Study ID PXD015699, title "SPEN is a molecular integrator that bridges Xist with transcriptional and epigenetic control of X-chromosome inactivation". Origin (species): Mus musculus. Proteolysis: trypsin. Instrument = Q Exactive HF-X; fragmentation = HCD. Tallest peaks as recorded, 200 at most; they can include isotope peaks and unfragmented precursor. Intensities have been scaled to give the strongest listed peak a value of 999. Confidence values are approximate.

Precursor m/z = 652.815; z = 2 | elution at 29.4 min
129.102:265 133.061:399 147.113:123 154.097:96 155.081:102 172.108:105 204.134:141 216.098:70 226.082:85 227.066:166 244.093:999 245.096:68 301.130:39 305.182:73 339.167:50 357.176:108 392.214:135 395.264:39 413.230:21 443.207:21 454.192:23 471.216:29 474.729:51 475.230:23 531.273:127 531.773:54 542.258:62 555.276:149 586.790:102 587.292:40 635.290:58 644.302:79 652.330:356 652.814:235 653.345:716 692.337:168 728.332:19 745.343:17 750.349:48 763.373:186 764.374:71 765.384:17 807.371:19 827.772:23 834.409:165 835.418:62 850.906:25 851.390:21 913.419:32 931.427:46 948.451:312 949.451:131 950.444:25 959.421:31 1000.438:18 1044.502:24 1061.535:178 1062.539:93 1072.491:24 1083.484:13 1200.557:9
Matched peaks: 147.113 = y1; 204.134 = y2; 305.182 = y3; 392.214 = y4; 555.276 = y5; 692.337 = y6; 763.373 = y7; 834.409 = y8; 948.451 = y9; 474.729 = y9^2; 1061.535 = y10; 531.273 = y10^2; 244.093 = b2; 357.176 = b3; 471.216 = b4; 542.258 = b5; 750.349 = b7; 913.419 = b8; 1000.438 = b9; 129.102 = y1-H2O; 931.427 = y9-NH3; 1044.502 = y10-NH3; 586.790 = y11-NH3^2; 226.082 = b2-H2O; 227.066 = b2-NH3; 339.167 = b3-H2O; 454.192 = b4-NH3; 1083.484 = b10-H2O; 216.098 = a2; 644.302 = precursor-NH3^2; 652.814 = precursor^2; 301.130 = internal HY; 443.207 = internal AAHY; 245.096 = b2 13C; 475.230 = y9^2 13C; 531.773 = y10^2 13C; 587.292 = y11-NH3^2 13C; 764.374 = y7 13C; 765.384 = y7 13C2; 835.418 = y8 13C; 949.451 = y9 13C; 1062.539 = y10 13C
Proposed peptides:
* DQLNAAHYSTGK (prob. 0.99)
Mods: none
Monoisotopic mass: 1303.6157 Da
Explained intensity: 70%
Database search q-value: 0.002
From protein: RING-type E3 ubiquitin-protein ligase PPIL2 (Ppil2, Q9D787)
Species: Mus musculus
Observed mass: 1303.615 Da
Termini: one end was not made by the enzyme